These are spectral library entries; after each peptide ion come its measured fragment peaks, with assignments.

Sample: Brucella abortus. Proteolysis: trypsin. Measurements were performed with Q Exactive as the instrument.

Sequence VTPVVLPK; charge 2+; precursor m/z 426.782
128.107	61	?
129.102	17	y1-18
130.087	7	y1-17
138.092	10	?
143.118	7	?
147.113	13	y1
155.118	9	?
169.133	56	internal PV-28
171.113	6	?
173.129	82	a2
175.120	10	?
197.129	55	internal PV
199.101	4	?
201.124	44	b2
211.142	10	internal LP
226.156	17	y2-18
229.155	13	?
244.166	100	y2
288.203	6	?
296.198	89	internal PVV
310.212	6	internal VLP
326.724	97	y6^2
357.250	23	y3
376.216	5	?
381.287	20	?
382.215	4	?
393.252	3	?
400.231	13	?
409.282	41	internal PVVL
456.316	46	y4
457.311	10	?
501.277	14	?
506.335	3	internal PVVLP
555.387	26	y5
614.365	17	?
652.440	86	y6
665.327	3	?
751.422	6	?
753.484	3	y7
829.481	16	?
Posterior probability: 0.99